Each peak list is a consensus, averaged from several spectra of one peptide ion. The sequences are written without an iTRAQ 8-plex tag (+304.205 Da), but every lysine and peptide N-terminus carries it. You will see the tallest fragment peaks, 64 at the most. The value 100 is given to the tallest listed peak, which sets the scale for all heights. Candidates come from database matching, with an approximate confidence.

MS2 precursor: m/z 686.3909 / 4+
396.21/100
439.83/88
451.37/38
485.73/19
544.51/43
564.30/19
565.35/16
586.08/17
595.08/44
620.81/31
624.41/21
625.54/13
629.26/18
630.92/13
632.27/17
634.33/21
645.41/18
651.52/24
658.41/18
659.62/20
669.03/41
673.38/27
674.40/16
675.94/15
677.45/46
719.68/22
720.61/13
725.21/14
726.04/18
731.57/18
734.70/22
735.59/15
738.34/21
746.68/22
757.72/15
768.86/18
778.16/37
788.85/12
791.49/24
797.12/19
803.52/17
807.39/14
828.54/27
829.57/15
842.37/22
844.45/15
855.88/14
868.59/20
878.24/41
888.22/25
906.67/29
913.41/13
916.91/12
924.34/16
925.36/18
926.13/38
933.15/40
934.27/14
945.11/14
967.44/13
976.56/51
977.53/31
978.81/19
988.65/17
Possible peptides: {"TLLVLSGVTSISM(+15.99)LESPENK": "99%"}
Molecular formula: C106[13C]14H208N28[15N]2O39S
Share of listed intensity explained: 35%
Backbone bonds with an ion: 10 of 19
What each peak is:
ion	m/z
y4++	396.21
y5++	439.83
y1	451.37
b4	731.57
y10++	734.70
y11++	778.16
y4	791.49
y12++	828.54
b14++	868.59
y13++	878.24
y14++	906.67
b15++	933.15
b16++	976.56
b7	988.65

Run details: Source species: Arabidopsis thaliana. Ion dissociation was performed by CID. Fragment masses are of low resolution, good to about 0.5 m/z.